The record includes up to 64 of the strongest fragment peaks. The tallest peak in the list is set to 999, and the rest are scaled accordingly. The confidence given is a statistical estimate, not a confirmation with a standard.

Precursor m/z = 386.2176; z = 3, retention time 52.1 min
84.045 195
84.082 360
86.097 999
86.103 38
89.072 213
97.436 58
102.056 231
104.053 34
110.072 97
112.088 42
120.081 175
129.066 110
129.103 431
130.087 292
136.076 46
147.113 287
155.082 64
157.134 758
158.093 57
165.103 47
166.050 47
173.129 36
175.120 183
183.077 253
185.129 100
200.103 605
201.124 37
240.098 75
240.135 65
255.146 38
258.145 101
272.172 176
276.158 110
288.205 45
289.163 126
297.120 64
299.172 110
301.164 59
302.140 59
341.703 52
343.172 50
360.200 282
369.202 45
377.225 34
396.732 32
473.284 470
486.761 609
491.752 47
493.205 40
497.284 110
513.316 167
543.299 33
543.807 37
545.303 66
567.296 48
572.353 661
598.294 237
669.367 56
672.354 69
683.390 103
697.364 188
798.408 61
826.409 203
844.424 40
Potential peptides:
- ALSGRPAEVEK [99%]
Mods: none
Mass error: +5.3 ppm
Bonds covered: 5 of 10
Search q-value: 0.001
Protein: Endoplasmic reticulum mannosyl-oligosaccharide 1,2-alpha-mannosidase (Man1b1, A2AJ15)
Location: 76-86
Neutral mass: 1155.631 Da
Stretches of unproven order: S3-R5, P6-V9
Identified fragments:
84.045 195 immonium E-H2O
84.082 360 immonium K-NH3
86.097 999 immonium L/I
86.103 38 none
89.072 213 none
97.436 58 none
102.056 231 immonium E
104.053 34 none
110.072 97 none
112.088 42 immonium R-NH3
120.081 175 none
129.066 110 none
129.103 431 y1-H2O
130.087 292 y1-NH3
136.076 46 none
147.113 287 y1
155.082 64 none
157.134 758 a2
158.093 57 none
165.103 47 none
166.050 47 none
173.129 36 none
175.120 183 none
183.077 253 none
185.129 100 b2
200.103 605 none
201.124 37 none
240.098 75 none
240.135 65 none
255.146 38 none
258.145 101 y2-H2O
272.172 176 none
276.158 110 y2
288.205 45 none
289.163 126 none
297.120 64 none
299.172 110 none
301.164 59 int SGR
302.140 59 none
341.703 52 none
343.172 50 none
360.200 282 none
369.202 45 none
377.225 34 none
396.732 32 none
473.284 470 none
486.761 609 y9++
491.752 47 none
493.205 40 none
497.284 110 none
513.316 167 none
543.299 33 y10++
543.807 37 none
545.303 66 none
567.296 48 none
572.353 661 none
598.294 237 none
669.367 56 none
672.354 69 y6
683.390 103 none
697.364 188 none
798.408 61 none
826.409 203 none
844.424 40 none

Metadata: Species sampled: Mus musculus. Proteolysis was carried out with trypsin. Instrument and fragmentation method: Q Exactive Plus, HCD.